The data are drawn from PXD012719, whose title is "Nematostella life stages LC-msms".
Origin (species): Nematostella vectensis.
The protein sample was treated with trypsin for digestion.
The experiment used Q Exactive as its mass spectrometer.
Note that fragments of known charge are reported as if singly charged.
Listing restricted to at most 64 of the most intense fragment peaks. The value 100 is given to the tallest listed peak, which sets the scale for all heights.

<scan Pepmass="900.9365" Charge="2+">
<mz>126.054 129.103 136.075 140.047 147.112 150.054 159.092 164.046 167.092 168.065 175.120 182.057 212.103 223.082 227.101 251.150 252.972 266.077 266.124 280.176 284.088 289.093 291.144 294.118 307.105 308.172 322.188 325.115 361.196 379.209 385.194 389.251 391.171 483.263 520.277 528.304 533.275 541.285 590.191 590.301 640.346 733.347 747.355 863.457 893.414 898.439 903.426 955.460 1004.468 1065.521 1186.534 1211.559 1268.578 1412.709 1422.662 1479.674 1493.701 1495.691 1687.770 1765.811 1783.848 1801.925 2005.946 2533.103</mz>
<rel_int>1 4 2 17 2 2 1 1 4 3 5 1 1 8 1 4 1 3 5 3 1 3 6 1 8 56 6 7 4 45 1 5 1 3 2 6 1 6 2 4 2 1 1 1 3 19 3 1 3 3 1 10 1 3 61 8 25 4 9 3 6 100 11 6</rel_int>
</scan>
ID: IH[Carbamidomethyl]APNPTDGYNEIFR
Assignment confidence: fairly confident
Not ruled out: none in contention
Molecular formula: C80H117N23O25
Precursor error: -0.4 ppm
Matched intensity: 51%
Bonds covered: 7 of 14
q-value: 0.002
Protein match: Uncharacterized protein (NEMVEDRAFT_v1g243058, A7S5T2)
Taxon: Nematostella vectensis
Order not shown by the fragments: P4-N5, P6-D8, G9-I13
Peak assignments:
  1422.662 y(12)
  308.172 b(2)
  379.209 b(3)
  1493.701 y(13)
  898.439 y(7)
  1211.559 y(10)
  1687.770 y(14)
  1479.674 b(13)
  322.188 y(2)
  175.120 y(1)
  266.124 internal-H[Carbamidomethyl]A
  361.196 b(3)-H2O
  590.301 b(5)
  903.426 b(8)
  280.176 a(2)
  136.075 immonium Y
  212.103 internal-PN
  747.355 y(13)^2